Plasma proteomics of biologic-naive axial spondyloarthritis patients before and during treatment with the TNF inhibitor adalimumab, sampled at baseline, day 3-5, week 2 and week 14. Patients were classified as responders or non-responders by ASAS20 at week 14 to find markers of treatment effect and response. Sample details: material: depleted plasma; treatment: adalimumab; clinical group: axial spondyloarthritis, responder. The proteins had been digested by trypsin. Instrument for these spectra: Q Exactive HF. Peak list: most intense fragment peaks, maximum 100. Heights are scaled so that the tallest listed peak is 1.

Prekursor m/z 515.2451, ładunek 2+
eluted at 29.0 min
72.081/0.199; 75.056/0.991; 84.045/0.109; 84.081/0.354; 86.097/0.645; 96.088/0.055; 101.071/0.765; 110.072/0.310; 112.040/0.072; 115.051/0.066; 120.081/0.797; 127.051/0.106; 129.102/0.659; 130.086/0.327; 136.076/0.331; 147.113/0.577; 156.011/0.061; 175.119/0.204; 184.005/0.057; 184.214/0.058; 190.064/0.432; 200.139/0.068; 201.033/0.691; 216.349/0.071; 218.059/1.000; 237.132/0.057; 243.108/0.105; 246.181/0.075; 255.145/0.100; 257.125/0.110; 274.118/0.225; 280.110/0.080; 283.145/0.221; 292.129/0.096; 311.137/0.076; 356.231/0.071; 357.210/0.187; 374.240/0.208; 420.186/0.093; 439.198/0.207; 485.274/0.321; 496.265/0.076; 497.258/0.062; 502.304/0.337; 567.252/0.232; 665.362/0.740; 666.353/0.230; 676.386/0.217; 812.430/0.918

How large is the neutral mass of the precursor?
1028.476 Da; that is (m/z − 1.00728) times 2.

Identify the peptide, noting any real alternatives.
GC(cam)FYQQVK
Conf.: 99%
Also possible: none found

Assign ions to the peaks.
b2 (218.059), y6 (812.430), imm F (120.081), imm Q (101.071), y5 (665.362), y1-18 (129.102), y1 (147.113), a2 (190.064), imm K-17 (84.081), imm Y (136.076), y1-17 (130.086), y4-17 (485.274), int FYQQ (567.252), int FY-28 (283.145), y3 (374.240), int FYQ (439.198), imm V (72.081), y3-17 (357.210), int QQ (257.125), imm Q-17 (84.045), int YQ (292.129), int YQQ (420.186), int FY (311.137), y2 (246.181), y3-18 (356.231)

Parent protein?
Alpha-2-macroglobulin (A2M, P01023), residues 298 to 305.

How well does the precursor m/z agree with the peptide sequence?
Calc. m/z 515.2448, error +0.7 ppm.